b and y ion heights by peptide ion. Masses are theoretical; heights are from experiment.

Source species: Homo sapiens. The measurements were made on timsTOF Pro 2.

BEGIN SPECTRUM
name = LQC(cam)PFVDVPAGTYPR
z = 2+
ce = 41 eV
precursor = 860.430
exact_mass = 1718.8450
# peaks
860.462 [100.0] = y8
402.181 [72.1] = b3
761.394 [70.7] = y7
242.150 [61.2] = b2
593.304 [52.7] = y5
975.489 [50.2] = y9
435.235 [47.8] = y3
1318.679 [47.8] = y12
959.466 [47.3] = b8
745.370 [44.8] = b6
860.397 [43.8] = b7
1221.626 [41.3] = y11
1074.558 [39.8] = y10
1478.710 [12.4] = y13
END SPECTRUM

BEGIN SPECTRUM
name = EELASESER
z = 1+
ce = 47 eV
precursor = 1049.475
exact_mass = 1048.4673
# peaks
530.246 [100.0] = b5
372.177 [76.5] = b3
678.305 [70.6] = y6
607.268 [70.1] = y5
791.389 [57.0] = y7
520.236 [55.7] = y4
920.432 [53.9] = y8
391.194 [47.5] = y3
659.288 [41.2] = b6
443.214 [38.0] = b4
746.320 [27.6] = b7
END SPECTRUM

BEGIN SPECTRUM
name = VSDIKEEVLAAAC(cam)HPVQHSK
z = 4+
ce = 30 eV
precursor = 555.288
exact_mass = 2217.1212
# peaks
532.259 [100.0] = y9++
1063.510 [73.4] = y9
496.740 [67.2] = y8++
695.383 [52.2] = y6
603.296 [47.7] = y11++
659.838 [46.3] = y12++
838.415 [46.0] = y15++
567.777 [42.7] = y10++
1013.551 [39.0] = b9
499.262 [38.4] = y4
900.467 [36.5] = b8
709.372 [36.2] = y13++
1134.547 [34.2] = y10
450.737 [32.8] = b8++
801.399 [32.2] = b7
598.331 [31.6] = y5
902.462 [29.9] = y16++
672.356 [28.8] = b6
992.473 [24.0] = y8
832.442 [19.8] = y7
371.204 [19.5] = y3
END SPECTRUM

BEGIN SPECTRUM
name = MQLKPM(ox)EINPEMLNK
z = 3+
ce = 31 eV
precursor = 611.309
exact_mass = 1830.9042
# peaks
366.191 [100.0] = y6++
666.320 [82.8] = y11++
731.376 [52.3] = y6
786.910 [49.8] = y13++
987.500 [48.1] = b8
634.323 [47.2] = y5
845.419 [35.6] = y7
874.416 [22.3] = b7
END SPECTRUM

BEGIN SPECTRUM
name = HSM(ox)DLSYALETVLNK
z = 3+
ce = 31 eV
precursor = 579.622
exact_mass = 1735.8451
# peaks
600.245 [100.0] = b5
374.240 [98.2] = y3
487.161 [92.9] = b4
574.356 [91.7] = y5
261.156 [79.3] = y2
703.398 [75.1] = y6
582.255 [74.6] = b10++
687.277 [66.3] = b6
850.340 [59.2] = b7
887.520 [39.1] = y8
921.377 [36.1] = b8
816.483 [13.0] = y7
END SPECTRUM

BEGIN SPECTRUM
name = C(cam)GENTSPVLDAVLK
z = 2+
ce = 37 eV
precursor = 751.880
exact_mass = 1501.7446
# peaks
545.329 [100.0] = y5
941.567 [100.0] = y9
347.102 [95.1] = b3
260.197 [93.1] = y2
854.535 [90.6] = y8
845.346 [83.3] = b8
461.145 [82.8] = b4
562.193 [79.3] = b5
649.225 [65.5] = b6
1042.614 [54.2] = y10
359.265 [50.2] = y3
430.302 [50.2] = y4
658.413 [47.3] = y6
1156.657 [40.4] = y11
1243.562 [38.4] = b12
1073.457 [27.1] = b10
757.482 [20.2] = y7
END SPECTRUM

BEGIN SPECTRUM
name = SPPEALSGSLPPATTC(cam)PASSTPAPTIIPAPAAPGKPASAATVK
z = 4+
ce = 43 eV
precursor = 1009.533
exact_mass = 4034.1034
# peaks
717.409 [100.0] = y16++
1026.594 [97.0] = y11
1036.531 [96.2] = b11
830.493 [89.5] = y18++
773.951 [87.2] = y17++
418.266 [86.5] = y4
939.478 [86.5] = b10
1013.588 [79.0] = y22++
682.341 [56.4] = b7
826.394 [52.6] = b9
595.309 [44.4] = b6
1566.747 [42.8] = b16
END SPECTRUM

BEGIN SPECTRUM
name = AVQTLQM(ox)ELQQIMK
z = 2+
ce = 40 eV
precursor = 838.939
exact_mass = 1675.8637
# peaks
519.296 [100.0] = y4
647.354 [85.9] = y5
513.303 [73.9] = b5
299.171 [73.2] = b3
1399.725 [72.6] = b12
1164.575 [69.0] = y9
391.237 [67.6] = y3
1036.517 [66.9] = y8
641.362 [62.0] = b6
760.439 [47.9] = y6
1277.659 [45.1] = y10
1030.524 [36.6] = b9
400.219 [33.8] = b4
END SPECTRUM

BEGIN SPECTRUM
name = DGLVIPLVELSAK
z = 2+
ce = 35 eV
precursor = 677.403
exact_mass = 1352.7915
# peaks
498.292 [100.0] = b5
969.598 [98.0] = y9
646.377 [80.3] = y6
385.208 [79.0] = b4
856.514 [76.3] = y8
286.140 [36.2] = b3
END SPECTRUM

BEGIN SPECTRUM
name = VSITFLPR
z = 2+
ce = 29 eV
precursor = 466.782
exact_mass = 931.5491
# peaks
633.372 [100.0] = y5
746.456 [90.1] = y6
385.256 [80.8] = y3
532.324 [70.9] = y4
833.488 [37.4] = y7
END SPECTRUM

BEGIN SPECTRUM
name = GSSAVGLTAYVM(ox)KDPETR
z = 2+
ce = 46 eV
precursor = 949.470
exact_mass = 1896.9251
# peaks
502.262 [100.0] = y4
907.452 [90.3] = b10
1225.588 [46.0] = y10
745.384 [44.7] = y6
1154.551 [43.5] = y9
892.419 [42.6] = y7
1326.636 [40.9] = y11
617.289 [39.2] = y5
402.198 [31.6] = b5
991.488 [23.2] = y8
1396.678 [19.8] = b14
END SPECTRUM

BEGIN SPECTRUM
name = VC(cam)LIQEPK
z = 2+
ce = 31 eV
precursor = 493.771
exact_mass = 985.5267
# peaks
501.267 [100.0] = y4
614.351 [94.5] = y5
373.208 [73.1] = y3
260.106 [59.7] = b2
244.166 [51.4] = y2
486.274 [47.8] = b4
373.190 [47.4] = b3
614.333 [45.1] = b5
727.435 [44.3] = y6
887.466 [41.1] = y7
END SPECTRUM